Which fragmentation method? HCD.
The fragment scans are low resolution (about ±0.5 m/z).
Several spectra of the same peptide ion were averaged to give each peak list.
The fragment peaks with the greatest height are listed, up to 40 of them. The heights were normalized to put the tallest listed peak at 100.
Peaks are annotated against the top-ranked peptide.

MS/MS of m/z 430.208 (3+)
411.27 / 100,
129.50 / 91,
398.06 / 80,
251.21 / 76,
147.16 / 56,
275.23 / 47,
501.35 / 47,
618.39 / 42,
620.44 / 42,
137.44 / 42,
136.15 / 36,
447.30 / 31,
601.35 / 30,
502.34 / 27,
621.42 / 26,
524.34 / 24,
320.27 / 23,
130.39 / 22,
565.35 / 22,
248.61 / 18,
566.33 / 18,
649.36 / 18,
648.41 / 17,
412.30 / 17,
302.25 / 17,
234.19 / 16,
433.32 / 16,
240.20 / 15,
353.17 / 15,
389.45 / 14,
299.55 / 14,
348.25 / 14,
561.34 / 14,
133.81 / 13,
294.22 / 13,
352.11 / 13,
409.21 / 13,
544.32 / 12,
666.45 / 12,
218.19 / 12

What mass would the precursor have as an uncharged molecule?
The expression (m/z − 1.00728) × 3 evaluates to 1287.602 Da.

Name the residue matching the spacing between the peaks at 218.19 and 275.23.
The spacing of 57.04 matches glycine (G), whose residue mass is 57.02.

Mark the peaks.
y1 +K (147.16) | y2 +A (218.19) | y3 +G (275.23) | y5 +GD (447.30) | y6 +N (561.34) | y7 +G (618.39) | b2 +LH (251.21) | b3 +C[Carbamidomethyl] (411.27) | b4 +L (524.34) | y6-NH3 (544.32) | y7-NH3 (601.35) | b3+i (412.30)

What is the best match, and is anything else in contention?
* LHC[Carbamidomethyl]LFGNGDGAK - 99%

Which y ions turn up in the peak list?
y1, y2, y3, y5, y6 and y7.

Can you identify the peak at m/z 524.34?
It is b4 at m/z 524.34: the first 4 residues (LHCL), charge 1+.

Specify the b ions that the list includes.
b2, b3 and b4.